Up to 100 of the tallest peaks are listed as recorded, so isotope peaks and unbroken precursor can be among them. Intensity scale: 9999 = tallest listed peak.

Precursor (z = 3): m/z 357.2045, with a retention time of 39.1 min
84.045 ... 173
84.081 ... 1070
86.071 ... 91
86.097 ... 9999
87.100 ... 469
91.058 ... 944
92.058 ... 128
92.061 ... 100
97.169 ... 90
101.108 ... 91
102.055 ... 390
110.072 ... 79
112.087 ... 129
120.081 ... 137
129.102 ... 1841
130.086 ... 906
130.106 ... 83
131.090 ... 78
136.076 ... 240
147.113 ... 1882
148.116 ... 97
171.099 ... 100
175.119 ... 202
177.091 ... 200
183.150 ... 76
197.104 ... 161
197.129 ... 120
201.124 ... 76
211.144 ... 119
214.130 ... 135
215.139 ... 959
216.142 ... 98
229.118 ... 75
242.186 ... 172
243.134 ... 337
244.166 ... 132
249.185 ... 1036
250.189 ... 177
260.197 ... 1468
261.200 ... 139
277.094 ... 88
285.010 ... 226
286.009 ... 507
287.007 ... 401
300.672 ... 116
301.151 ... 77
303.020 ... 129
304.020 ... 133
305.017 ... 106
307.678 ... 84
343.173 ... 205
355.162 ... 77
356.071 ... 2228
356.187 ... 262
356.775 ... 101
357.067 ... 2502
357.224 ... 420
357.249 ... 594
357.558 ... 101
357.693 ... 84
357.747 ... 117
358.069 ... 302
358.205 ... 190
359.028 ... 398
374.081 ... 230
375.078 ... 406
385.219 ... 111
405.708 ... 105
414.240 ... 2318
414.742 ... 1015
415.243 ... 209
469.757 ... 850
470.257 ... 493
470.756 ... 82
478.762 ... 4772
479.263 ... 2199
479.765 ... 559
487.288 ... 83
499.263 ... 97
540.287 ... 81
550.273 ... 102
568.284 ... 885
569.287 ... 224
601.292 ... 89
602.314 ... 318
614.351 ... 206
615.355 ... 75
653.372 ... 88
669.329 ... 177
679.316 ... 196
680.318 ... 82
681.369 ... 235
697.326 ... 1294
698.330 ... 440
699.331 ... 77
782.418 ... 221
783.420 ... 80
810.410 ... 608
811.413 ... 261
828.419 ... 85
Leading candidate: IEGRPGAELK
Assignment confidence: almost certain, 99%
Formula: C46H80N14O15
Precursor error: -1.0 ppm
Share of listed intensity explained: 66%
Bonds covered: 6 of 9
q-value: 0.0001
Neutral mass: 1068.592 Da
Residues whose order the peaks leave open: G3-R4, P5-A7
Explained peaks: 147.113 y1 | 260.197 y2 | 614.351 y6 | 307.678 y6²⁺ | 414.240 y8²⁺ | 478.762 y9²⁺ | 243.134 b2 | 681.369 b7 | 810.410 b8 | 405.708 b8²⁺ | 129.102 y1-H2O | 130.086 y1-NH3 | 242.186 y2-H2O | 469.757 y9-H2O²⁺ | 215.139 a2 | 653.372 a7 | 782.418 a8 | 214.130 internal-GR | 343.173 internal-EGR | 355.162 internal-PGAE | 84.045 E-H2O immonium | 84.081 K-NH3 immonium | 86.097 L/I immonium | 101.108 K immonium | 102.055 E immonium | 112.087 R-NH3 immonium | 87.100 L/I immonium M+1 | 130.106 y1-H2O M+1 | 131.090 y1-NH3 M+1 | 148.116 y1 M+1 | 216.142 a2 M+1 | 261.200 y2 M+1 | 414.742 y8²⁺ M+1 | 415.243 y8²⁺ M+2 | 470.257 y9-H2O²⁺ M+1 | 470.756 y9-H2O²⁺ M+2 | 479.263 y9²⁺ M+1 | 479.765 y9²⁺ M+2 | 615.355 y6 M+1 | 783.420 a8 M+1 | 811.413 b8 M+1

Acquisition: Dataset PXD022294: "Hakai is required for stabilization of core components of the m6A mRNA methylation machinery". Organism: Drosophila melanogaster. Sample conditions: strain: S2R+; material: cells; genotype: control knockdown (lacZ dsRNA). Protein digestion was performed with trypsin. Fragmentation was carried out by HCD, with Q Exactive Plus as the instrument.